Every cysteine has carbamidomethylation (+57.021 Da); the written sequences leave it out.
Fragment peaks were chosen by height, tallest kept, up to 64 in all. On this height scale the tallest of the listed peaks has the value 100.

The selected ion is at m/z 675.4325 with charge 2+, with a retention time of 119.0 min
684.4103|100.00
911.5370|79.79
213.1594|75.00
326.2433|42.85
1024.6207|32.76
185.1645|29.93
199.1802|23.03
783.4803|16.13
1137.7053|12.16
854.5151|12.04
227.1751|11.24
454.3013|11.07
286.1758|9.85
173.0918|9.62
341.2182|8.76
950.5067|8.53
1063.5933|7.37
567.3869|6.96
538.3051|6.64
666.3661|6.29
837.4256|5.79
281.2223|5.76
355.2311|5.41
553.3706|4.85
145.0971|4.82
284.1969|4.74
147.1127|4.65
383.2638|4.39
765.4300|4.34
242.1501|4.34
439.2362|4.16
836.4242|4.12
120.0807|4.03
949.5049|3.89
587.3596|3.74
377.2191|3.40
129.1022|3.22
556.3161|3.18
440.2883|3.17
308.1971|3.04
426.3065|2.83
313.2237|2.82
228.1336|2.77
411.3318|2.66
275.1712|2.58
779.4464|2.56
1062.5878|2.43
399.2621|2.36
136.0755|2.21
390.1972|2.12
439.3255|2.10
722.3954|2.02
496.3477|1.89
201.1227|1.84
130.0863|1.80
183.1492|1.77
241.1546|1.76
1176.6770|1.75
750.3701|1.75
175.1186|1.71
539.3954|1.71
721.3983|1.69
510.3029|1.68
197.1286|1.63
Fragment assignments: 147.1127 y1 +K, 377.2191 y3 +MV, 587.3596 y5 +PL, 684.4103 y6 +P, 783.4803 y7 +V, 854.5151 y8 +A, 911.5370 y9 +G, 1024.6207 y10 +I, 1137.7053 y11 +I, 213.1594 b2 +LV, 326.2433 b3 +I, 439.3255 b4 +I, 496.3477 b5 +G, 567.3869 b6 +A, 129.1022 y1-H2O, 130.0863 y1-NH3, 185.1645 a2, 411.3318 a4, 197.1286 VP internal, 199.1802 II-CO internal, 227.1751 II internal, 228.1336 GAV internal, 242.1501 IGA internal, 284.1969 IIG internal, 308.1971 PPL internal, 341.2182 IGAV internal, 355.2311 IIGA internal, 383.2638 VIIG internal, 439.2362 PPLM internal, 538.3051 PPLMV internal
Top candidate: LVIIGAVPPLMVK
How sure: weak
Alternative assignments: LVIIGAVPPIMVK - weak
The I/L forms fit the peaks equally well.
Neutral mass: 1348.850 Da

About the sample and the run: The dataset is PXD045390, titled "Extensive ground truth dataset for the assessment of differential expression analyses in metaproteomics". Protein cleavage by trypsin. The mass spectrometer used was Orbitrap Exploris 480, with HCD as the fragmentation method.